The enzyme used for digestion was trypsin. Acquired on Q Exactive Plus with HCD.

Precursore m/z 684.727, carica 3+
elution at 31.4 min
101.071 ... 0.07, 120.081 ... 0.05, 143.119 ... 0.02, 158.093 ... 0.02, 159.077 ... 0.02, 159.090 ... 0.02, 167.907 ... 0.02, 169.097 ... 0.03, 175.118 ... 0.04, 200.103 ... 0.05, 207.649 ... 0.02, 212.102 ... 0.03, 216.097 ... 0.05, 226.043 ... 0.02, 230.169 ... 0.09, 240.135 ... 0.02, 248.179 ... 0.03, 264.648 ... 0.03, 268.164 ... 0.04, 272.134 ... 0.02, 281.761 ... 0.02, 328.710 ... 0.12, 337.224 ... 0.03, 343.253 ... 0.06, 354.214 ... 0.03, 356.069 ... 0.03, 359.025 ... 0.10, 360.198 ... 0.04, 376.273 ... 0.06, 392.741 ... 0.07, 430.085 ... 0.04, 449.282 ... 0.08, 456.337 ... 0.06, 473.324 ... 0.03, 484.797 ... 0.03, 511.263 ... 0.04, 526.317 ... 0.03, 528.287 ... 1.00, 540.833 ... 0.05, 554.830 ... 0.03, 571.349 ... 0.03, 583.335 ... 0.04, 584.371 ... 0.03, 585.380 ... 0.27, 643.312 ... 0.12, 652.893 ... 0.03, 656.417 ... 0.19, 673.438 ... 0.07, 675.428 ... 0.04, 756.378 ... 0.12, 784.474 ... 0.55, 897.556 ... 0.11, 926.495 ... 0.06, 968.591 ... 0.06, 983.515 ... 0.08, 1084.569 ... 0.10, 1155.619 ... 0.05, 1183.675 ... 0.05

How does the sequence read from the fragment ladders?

The precursor has m/z 684.727 and charge 3+, which gives a neutral mass of 2051.159 Da.

y ions read from the C-terminal end; the starting point is water plus a proton (19.018):
y1 175.118: +156.100 = R
y? 360.198: +185.080 = possibly A + N, or G + Q (order not shown)
y? 528.287: +168.089 = possibly A + P (order not shown)
y? 643.312: +115.025 = D
y? 926.495: +283.183 = a stretch of undetermined residues
y? 983.515: +57.020 = G
y? 1084.569: +101.054 = T
y? 1155.619: +71.050 = A
From the last y ion up to MH+: 896.55 = a stretch of undetermined residues

b series from the N-terminal end, starting value H+ (1.007):
b1 343.253: +342.246 = L/I with the terminal +229.16
b2 456.337: +113.084 = L/I
b3 585.380: +129.043 = E
b4 656.417: +71.037 = A
b5 784.474: +128.057 = Q
b6 897.556: +113.082 = L/I
b7 968.591: +71.035 = A
b? 1183.675: +215.084 = possibly N + T, or Q + S (order not shown)

Across the two ladders, b 1183.675 to the complement of y 926.495: 57.00 = G
Across the two ladders, b 1183.675 to the complement of y 643.312: 226.19 = a gap consistent with L/I + L/I

So far the sequence reads (tmt)-LLEAQLATGG[226.19]D[168.089][185.080]R, with masses in place of the unread parts. L = Leu or Ile.

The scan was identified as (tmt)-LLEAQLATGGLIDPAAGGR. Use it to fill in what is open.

LI accounts for the 226.19 gap (calc. 226.168).
PA accounts for the 168.089 gap (calc. 168.090).
AGG accounts for the 185.080 gap (calc. 185.080).
The peptide's calculated mass is 2051.158 Da.

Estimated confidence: near certain
Peak annotations: imm. Q 101.071, y1-17 158.093, internal TG 159.077, internal PA 169.097, y1 175.118, internal AQ 200.103, internal TGG 216.097, cleaved tag 230.169, internal PAA 240.135, y6(2+) 264.648, y3-17 272.134, b1 343.253, y4 360.198, b2 456.337, y6-17 511.263, y6 528.287, b3 585.380, y7 643.312, b4 656.417, b5 784.474, b6 897.556, y10 926.495, b7 968.591, y11 983.515, y12 1084.569, y13 1155.619, b10 1183.675